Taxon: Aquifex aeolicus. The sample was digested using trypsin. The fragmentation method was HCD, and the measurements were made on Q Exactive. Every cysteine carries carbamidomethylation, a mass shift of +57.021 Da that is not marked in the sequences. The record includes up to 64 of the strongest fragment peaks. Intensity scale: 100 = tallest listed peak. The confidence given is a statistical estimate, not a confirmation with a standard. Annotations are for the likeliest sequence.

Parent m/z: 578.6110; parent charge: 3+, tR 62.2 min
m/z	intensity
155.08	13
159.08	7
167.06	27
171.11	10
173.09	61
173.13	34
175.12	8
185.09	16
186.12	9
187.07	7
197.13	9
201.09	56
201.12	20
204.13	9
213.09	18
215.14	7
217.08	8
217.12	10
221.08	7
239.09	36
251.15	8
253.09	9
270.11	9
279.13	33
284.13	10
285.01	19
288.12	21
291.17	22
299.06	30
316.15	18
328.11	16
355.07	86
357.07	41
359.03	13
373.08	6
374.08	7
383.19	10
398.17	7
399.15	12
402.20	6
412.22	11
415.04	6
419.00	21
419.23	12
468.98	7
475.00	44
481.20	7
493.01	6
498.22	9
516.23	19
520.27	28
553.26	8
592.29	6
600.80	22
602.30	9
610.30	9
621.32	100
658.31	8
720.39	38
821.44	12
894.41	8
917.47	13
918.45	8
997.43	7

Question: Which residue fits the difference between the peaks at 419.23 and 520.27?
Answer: The observed gap, 101.04, agrees with the residue mass of threonine (T), 101.05.

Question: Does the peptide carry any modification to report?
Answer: No reportable modification.

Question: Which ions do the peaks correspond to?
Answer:
* 204.13 = y2 +GK
* 291.17 = y3 +S
* 419.23 = y4 +Q
* 520.27 = y5 +T
* 621.32 = y6 +T
* 720.39 = y7 +V
* 821.44 = y8 +T
* 201.09 = b2 +AE
* 288.12 = b3 +S
* 516.23 = b5 +ID
* 186.12 = y2-H2O
* 402.20 = y4-NH3
* 917.47 = y9-H2O
* 918.45 = y9-NH3
* 600.80 = y12-H2O^2+
* 658.31 = y13-H2O^2+
* 270.11 = b3-H2O
* 383.19 = b4-H2O
* 498.22 = b5-H2O
* 173.09 = a2
* 284.13 = int(PDA)
* 316.15 = int(SID)
* 328.11 = int(DPD)
* 398.17 = int(PDAN)
* 399.15 = int(DPDA)

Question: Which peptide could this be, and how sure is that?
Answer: AESIDPDANTVTTQSGK 99%

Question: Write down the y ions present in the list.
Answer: y2, y3, y4, y5, y6, y7 and y8.

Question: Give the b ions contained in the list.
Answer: b2, b3 and b5.